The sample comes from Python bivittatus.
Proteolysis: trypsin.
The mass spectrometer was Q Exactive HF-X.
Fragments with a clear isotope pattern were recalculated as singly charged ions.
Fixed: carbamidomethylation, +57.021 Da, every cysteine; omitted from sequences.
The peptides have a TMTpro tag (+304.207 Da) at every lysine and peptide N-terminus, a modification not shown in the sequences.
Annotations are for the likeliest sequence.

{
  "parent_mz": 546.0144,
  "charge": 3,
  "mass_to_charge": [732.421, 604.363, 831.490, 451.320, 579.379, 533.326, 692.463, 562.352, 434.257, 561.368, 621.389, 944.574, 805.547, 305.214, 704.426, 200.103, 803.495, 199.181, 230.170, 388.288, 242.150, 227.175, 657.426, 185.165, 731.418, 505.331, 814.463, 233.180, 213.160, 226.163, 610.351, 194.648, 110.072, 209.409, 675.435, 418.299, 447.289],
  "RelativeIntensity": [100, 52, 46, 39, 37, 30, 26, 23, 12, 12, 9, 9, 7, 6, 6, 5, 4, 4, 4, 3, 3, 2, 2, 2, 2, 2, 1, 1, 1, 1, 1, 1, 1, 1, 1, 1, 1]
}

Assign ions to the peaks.
732.421 (b4) | 604.363 (b3) | 831.490 (b5) | 451.320 (y1) | 579.379 (y2) | 533.326 (b2) | 692.463 (y3) | 562.352 (y2-NH3) | 434.257 (b1) | 561.368 (y2-H2O) | 944.574 (b6) | 805.547 (y4) | 305.214 (whole tag) | 704.426 (a4) | 200.103 (int AQ) | 803.495 (a5) | 199.181 (int LL-CO) | 242.150 (int LQ) | 227.175 (int LL) | 185.165 (int VL-CO) | 505.331 (a2) | 814.463 (b5-NH3) | 213.160 (int VL) | 226.163 (y1^2) | 675.435 (y3-NH3)

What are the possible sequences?
- EVAQVLLQK	confident, 99%

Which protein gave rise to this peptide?
Methylmalonic aciduria type A protein, mitochondrial isoform X1 (MMAA, A0A9F2R6S9), residues 116 to 124.

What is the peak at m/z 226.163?
m/z: 226.163 | Ion: y1^2 | Description: the last residue (K), charge 2+

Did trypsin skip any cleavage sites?
The peptide contains none.